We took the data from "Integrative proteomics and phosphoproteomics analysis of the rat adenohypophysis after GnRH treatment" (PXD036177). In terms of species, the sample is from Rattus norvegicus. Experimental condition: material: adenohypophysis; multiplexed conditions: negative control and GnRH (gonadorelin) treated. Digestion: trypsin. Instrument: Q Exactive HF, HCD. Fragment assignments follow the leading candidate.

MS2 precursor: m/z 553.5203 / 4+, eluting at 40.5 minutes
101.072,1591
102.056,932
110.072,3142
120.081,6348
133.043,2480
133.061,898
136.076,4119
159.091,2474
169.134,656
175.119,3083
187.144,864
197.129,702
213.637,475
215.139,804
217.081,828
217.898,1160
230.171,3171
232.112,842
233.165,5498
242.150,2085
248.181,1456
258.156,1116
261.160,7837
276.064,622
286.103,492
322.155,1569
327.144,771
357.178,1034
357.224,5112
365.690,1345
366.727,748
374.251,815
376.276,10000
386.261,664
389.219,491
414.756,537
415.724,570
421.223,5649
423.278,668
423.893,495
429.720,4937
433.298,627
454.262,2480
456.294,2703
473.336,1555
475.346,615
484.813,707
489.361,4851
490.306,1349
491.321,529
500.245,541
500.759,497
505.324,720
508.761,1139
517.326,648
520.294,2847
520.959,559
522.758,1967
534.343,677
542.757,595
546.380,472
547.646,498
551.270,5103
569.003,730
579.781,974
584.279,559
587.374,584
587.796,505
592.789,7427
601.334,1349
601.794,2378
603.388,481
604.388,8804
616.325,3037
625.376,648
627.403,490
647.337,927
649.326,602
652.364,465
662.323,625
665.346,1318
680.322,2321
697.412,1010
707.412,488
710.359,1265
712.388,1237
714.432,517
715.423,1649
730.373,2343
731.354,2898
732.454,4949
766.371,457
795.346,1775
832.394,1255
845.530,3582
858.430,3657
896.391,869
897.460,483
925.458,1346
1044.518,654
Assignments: imm Q (101.072); imm E (102.056); imm H (110.072); imm F (120.081); imm C(cam) (133.043); imm W (159.091); y1 (175.119); cleaved tag (230.171); y2-CH4SO (258.156); y2 (322.155); y3-CH4SO (357.224); b4^2 (365.690); y3 (421.223); b5^2 (429.720); b2 (454.262); y4-CH4SO (456.294); y4 (520.294); b6^2 (522.758); b7-NH3^2 (542.757); b7^2 (551.270); y10^2 (584.279); b8-H2O^2 (592.789); b3 (601.334); b8^2 (601.794); y5-CH4SO (616.325); b9-H2O^2 (649.326); y5 (680.322); b4 (730.373); y6-CH4SO (731.354); b11^2 (766.371); y6 (795.346); y7-CH4SO (832.394); b5 (858.430); y7 (896.391); b6 (1044.518)
Assignment: [+229.1629]-SHFEQWGTLTDC[+57.0215]VVM[+15.9949]R
Match confidence: confident
Alternative assignments: none
Modified residues: a TMT 6/10/11-plex tag on the N-terminus, carbamidomethylation on C12 and oxidation on M15 | Formula: C93[13C]4H148N25[15N]O29S2 | Theoretical neutral mass: 2210.0451 Da | Error: +3.1 ppm | Explained intensity: 49% | Bond coverage: 14 of 15 | From protein: Heterogeneous nuclear ribonucleoprotein A1 (Hnrnpa1, P04256) | Organism: Rattus norvegicus | Measured neutral mass: 2210.052 Da | Residues whose order the peaks leave open: S1-H2